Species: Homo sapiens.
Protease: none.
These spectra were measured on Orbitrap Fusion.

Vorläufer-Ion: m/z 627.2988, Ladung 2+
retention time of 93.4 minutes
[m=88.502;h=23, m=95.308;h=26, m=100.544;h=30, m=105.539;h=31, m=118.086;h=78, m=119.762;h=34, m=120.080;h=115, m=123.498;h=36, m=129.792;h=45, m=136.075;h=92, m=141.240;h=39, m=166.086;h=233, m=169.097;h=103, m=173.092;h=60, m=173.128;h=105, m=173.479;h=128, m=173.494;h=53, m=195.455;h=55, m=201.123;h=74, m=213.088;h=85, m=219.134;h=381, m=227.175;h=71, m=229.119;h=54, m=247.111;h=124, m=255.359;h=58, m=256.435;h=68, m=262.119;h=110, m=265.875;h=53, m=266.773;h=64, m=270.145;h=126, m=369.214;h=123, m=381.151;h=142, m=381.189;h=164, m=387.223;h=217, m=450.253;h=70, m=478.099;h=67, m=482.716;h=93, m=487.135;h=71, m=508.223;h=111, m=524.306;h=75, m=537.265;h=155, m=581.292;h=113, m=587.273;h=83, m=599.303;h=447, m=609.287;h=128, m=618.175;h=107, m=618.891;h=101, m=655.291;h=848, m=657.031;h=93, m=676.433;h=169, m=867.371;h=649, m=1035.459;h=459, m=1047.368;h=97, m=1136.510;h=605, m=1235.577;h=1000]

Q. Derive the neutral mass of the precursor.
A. It is 1252.583 Da, since (m/z − 1.00728) × 2 gives that value.

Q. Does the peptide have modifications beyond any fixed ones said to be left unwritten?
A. Yes, this peptide carries oxidation on M2.

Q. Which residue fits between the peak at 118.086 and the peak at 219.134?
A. The residue matching the gap of 101.048 is threonine (T), residue mass 101.048.

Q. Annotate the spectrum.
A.
| m/z | ion |
|---|---|
| 118.09 | y1 +V |
| 219.13 | y2 +T |
| 387.22 | y4 +PA |
| 599.30 | y6 +PD |
| 247.11 | b2 +VM(+15.99) |
| 508.22 | b4 +FN |
| 655.29 | b5 +F |
| 867.37 | b7 +PD |
| 1035.46 | b9 +PA |
| 1136.51 | b10 +T |
| 201.12 | y2-H2O |
| 369.21 | y4-H2O |
| 581.29 | y6-H2O |
| 169.10 | internal PA |
| 173.09 | internal AT |
| 213.09 | internal PD |
| 262.12 | internal FN |
| 270.15 | internal PAT |
| 120.08 | F immonium |

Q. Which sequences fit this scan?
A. VM(+15.99)FNFPDPATV
How sure: almost certain

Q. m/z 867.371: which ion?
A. The peak at m/z 867.371 belongs to b7, i.e. the first 7 residues (VMFNFPD), charge 1+.

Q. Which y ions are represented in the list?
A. y1, y2, y4 and y6.

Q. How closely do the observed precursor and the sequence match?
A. Calc. m/z 627.2972, error +2.6 ppm.